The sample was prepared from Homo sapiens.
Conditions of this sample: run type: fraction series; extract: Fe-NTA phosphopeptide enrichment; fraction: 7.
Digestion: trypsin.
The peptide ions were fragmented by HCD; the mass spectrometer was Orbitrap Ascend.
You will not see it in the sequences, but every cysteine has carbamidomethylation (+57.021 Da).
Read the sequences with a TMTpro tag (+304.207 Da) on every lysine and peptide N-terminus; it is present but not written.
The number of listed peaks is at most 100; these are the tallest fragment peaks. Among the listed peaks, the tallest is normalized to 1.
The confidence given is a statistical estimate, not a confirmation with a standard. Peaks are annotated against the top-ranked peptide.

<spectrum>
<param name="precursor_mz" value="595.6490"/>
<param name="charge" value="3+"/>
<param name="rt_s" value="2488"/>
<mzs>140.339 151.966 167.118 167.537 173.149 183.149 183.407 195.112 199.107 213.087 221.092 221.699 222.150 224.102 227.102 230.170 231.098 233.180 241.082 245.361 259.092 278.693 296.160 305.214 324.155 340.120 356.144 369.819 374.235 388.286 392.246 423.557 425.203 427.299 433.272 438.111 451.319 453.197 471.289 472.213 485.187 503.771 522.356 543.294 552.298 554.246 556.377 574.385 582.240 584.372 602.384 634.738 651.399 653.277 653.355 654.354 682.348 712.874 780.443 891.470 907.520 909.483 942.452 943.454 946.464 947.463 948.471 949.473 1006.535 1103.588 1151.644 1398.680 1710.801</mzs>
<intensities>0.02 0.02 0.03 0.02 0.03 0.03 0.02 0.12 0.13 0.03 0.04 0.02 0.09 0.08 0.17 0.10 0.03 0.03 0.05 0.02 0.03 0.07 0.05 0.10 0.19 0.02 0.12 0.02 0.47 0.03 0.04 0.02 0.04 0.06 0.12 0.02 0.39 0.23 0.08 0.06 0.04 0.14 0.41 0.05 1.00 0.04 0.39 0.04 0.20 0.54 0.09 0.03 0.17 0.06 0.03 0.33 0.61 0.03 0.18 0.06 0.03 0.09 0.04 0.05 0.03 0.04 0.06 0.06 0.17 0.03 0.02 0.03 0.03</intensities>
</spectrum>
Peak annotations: 451.319 y1 +K, 522.356 y2 +A, 651.399 y3 +E, 780.443 y4 +E, 909.483 y5 +E, 1006.535 y6 +P, 503.771 y6^2+, 1103.588 y7 +P, 552.298 y7^2+, 472.213 b1 +S[Phospho], 682.348 b3 +PL, 891.470 y5-H2O, 543.294 y7-H2O^2+, 471.289 b2-H3PO4, 584.372 b3-H3PO4, 907.520 b6-H3PO4, 654.354 a3, 167.118 internal PP-CO, 195.112 internal PP, 199.107 internal PE-CO, 227.102 internal PE, 231.098 internal EE-CO, 241.082 internal EE-H2O, 259.092 internal EE, 324.155 internal PPE, 356.144 internal PEE, 453.197 internal PPEE, 485.187 internal PEEE, 582.240 internal PPEEE, 653.277 internal PPEEEA, 305.214 tag ion
Proposed sequence: S[Phospho]PLPPEEEAK
P(correct): 0.99
Other possibilities: -
Mods: phosphorylation on S1
Molecular formula: C64[13C]14H128N13[15N]4O27P
Monoisotopic mass: 1783.9254 Da
Share of listed intensity explained: 70%
From protein: Heterogeneous nuclear ribonucleoprotein U-like protein 2 (HNRNPUL2, Q1KMD3)
Residues: 228-237
Precursor neutral mass: 1783.925 Da
Residues the ladder does not order: P2-L3